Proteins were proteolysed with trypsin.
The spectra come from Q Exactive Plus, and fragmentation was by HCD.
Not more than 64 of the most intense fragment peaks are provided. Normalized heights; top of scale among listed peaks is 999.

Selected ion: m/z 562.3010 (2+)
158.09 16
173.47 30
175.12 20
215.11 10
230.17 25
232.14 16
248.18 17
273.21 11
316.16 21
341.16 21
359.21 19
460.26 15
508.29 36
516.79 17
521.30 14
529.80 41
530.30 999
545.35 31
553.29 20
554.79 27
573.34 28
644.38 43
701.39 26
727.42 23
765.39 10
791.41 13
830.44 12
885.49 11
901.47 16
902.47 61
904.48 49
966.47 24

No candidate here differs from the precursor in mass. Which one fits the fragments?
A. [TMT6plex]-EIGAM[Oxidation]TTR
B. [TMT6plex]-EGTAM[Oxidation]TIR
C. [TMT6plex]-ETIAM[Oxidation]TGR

C. Totals of matched b and y ions: 3 for A, 3 for B and 8 for C.

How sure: 99%
Peak annotations:
m/z 530.30: precursor-CH4SO^2
m/z 644.38: b4
m/z 545.35: a3
m/z 573.34: b3
m/z 701.39: y7-CH4SO
m/z 230.17: whole tag
m/z 727.42: b5-CH4SO
m/z 316.16: y3-NH3
m/z 175.12: y1
m/z 553.29: precursor-H2O^2
m/z 359.21: b1
m/z 232.14: y2
m/z 158.09: y1-NH3
m/z 460.26: b2
m/z 791.41: b5
m/z 885.49: b7-CH4SO
m/z 765.39: y7
m/z 215.11: y2-NH3